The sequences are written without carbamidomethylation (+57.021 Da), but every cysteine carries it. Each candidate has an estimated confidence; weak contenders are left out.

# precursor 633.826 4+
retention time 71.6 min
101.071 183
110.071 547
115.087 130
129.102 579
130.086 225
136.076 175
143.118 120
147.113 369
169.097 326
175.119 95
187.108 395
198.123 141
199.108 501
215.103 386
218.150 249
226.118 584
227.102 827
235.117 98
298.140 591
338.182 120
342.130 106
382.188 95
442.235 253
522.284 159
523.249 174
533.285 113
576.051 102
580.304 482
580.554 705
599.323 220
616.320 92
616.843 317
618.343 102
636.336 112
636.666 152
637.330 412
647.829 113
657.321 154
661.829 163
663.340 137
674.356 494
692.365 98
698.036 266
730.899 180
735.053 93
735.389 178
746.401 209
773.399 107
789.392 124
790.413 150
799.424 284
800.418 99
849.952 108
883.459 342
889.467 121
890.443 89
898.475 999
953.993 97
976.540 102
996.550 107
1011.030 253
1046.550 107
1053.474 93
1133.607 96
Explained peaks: 101.071 -> imm Q | 110.071 -> imm H | 129.102 -> y(1)-H2O | 130.086 -> y(1)-NH3 | 147.113 -> y(1) | 169.097 -> int. AP | 187.108 -> a(2) | 198.123 -> int. PQ-CO | 199.108 -> int. PT | 215.103 -> b(2) | 218.150 -> y(2) | 226.118 -> int. PQ | 227.102 -> int. PE | 298.140 -> int. PEA | 342.130 -> int. DPE | 442.235 -> y(8)^2 | 523.249 -> int. PEAPQ | 533.285 -> y(14)^3 | 580.304 -> y(21)^4 | 580.554 -> y(21)^4 iso1 | 599.323 -> y(16)^3 | 616.843 -> y(11)^2 | 618.343 -> y(6) | 674.356 -> y(12)^2 | 698.036 -> y(19)^3 | 730.899 -> y(13)^2 | 746.401 -> y(7) | 773.399 -> y(21)^3 | 790.413 -> y(14)-H2O^2 | 799.424 -> y(14)^2 | 849.952 -> y(15)^2 | 883.459 -> y(8) | 889.467 -> y(16)-H2O^2 | 898.475 -> y(16)^2 | 953.993 -> y(17)-NH3^2 | 996.550 -> y(9) | 1011.030 -> y(18)^2 | 1046.550 -> y(19)^2 | 1133.607 -> y(10)
Suggested sequence: VDPEAPQPTHIDVHIHQESALAK
Confidence: confident
Next best: none close
Modified residues: none
Bond coverage: 16 of 22
Protein: Transmembrane protein 176A (Tmem176a, Q9DCS1)
Position in protein: 13-35
Measured neutral mass: 2531.275 Da

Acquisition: The sample originates from Mus musculus. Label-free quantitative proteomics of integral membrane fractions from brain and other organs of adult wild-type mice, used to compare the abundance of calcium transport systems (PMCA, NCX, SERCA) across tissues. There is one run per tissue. Conditions of this sample: genotype: wild type; material: kidney; extract: integral membrane fraction (carbonate-extracted); time: adult. For digestion, trypsin was used.